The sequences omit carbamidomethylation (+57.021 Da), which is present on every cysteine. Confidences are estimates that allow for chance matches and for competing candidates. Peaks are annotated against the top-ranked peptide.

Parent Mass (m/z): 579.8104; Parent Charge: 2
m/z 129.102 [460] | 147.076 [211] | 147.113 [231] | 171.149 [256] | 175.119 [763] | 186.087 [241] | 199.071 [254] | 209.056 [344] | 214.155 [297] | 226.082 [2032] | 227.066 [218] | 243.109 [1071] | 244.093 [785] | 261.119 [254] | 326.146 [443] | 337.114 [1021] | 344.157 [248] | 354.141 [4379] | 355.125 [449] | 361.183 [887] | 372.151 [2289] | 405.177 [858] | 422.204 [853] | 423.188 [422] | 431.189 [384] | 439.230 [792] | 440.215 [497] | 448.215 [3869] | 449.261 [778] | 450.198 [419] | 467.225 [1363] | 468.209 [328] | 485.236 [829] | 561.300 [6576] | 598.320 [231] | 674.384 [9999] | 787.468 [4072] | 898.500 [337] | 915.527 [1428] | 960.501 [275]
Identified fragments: y6+ (674.384), y5+ (561.300), b3-H2O+ (354.141), y7+ (787.468), y4+ (448.215), b3+ (372.151), b2-H2O+ (226.082), y8+ (915.527), b4-H2O+ (467.225), internal NQ (243.109), y3+ (361.183), b4+ (485.236), b2+ (244.093), y8-H2O++ (449.261), y1+ (175.119), b3-NH3+ (355.125), y4-NH3+ (431.189), y8-NH3+ (898.500), b4-NH3+ (468.209), a3+ (344.157), b5+ (598.320), b2-NH3+ (227.066)
Top hit: ENQIIISGER
Confidence: 70%
Competing matches: ENQLIISGER 30%
I/L variants: identical fragment masses.

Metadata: The study covers Sulfurospirillum multivorans and Sulfurospirillum cavolei NBRC 109482. Sample conditions: material: cells; extract: crude extract, short SDS gel cleanup. Proteins were subjected to digestion with trypsin. Tandem mass spectra were obtained on Orbitrap Fusion by means of HCD fragmentation.